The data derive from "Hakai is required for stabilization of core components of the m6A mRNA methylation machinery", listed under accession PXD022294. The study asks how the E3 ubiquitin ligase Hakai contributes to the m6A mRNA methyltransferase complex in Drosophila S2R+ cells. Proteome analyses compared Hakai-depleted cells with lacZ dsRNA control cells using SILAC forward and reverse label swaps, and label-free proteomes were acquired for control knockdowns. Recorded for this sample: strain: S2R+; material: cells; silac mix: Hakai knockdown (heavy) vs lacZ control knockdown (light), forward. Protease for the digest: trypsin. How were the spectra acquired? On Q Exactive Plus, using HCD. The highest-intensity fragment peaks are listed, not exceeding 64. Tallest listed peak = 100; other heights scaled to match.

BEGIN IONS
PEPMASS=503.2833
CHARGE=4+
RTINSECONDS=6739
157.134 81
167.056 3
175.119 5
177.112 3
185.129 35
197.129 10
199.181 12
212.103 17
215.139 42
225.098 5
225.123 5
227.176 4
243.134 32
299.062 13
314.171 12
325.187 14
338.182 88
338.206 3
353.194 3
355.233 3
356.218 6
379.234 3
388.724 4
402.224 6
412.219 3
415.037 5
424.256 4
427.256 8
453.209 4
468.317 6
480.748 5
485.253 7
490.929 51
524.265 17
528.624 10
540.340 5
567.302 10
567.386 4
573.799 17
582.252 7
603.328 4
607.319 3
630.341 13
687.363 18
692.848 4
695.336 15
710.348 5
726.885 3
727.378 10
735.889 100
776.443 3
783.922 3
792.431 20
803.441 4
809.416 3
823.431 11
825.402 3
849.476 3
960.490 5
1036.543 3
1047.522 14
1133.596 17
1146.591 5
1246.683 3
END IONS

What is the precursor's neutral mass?
That works out to 2009.104 Da: (m/z − 1.00728) × 4.

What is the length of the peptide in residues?
17 amino acid residues.

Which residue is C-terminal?
It is arginine (R).

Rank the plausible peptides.
ALEILPNLVSHKIEDYR, 99%

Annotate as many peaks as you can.
mz,ion
157.134,a2
175.119,y1
185.129,b2
199.181,int. IL-28
212.103,int. PN
215.139,int. LE-28
225.098,int. SH
225.123,int. LE-18
227.176,int. IL
243.134,int. LE
314.171,b3
325.187,int. LPN
338.182,y2
338.206,int. LEI-18
353.194,int. SHK
356.218,int. LEI
412.219,y6^2+
424.256,int. PNLV
427.256,b4
453.209,y3
480.748,y7^2+
490.929,y12^3+
524.265,y8^2+
528.624,y13^3+
540.340,b5
573.799,y9^2+
582.252,y4
630.341,y10^2+
687.363,y11^2+
695.336,y5
726.885,y12-18^2+
727.378,y12-17^2+
735.889,y12^2+
783.922,y13-17^2+
792.431,y13^2+
823.431,y6
960.490,y7
1047.522,y8
1146.591,y9